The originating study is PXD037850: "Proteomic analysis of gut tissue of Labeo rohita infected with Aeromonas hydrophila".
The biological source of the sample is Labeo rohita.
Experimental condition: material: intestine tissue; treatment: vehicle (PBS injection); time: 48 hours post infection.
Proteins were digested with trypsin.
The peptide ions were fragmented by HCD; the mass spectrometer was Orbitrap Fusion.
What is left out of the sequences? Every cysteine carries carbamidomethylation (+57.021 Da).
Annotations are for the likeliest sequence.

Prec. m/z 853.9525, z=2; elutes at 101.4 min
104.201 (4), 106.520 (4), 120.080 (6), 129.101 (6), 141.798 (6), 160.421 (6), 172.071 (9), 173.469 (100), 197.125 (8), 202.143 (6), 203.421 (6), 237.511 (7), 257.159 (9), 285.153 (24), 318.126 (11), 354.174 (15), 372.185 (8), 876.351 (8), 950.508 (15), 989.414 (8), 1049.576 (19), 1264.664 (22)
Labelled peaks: {"120.080": "F immonium", "129.101": "y1-H2O", "172.071": "b2", "257.159": "a3", "285.153": "b3", "354.174": "b4-H2O", "372.185": "b4", "950.508": "y8", "1049.576": "y9", "1264.664": "y11"}
Best match: (carb)-AGLSASQVEEFLTLAK [0.35] or something unlisted [0.65]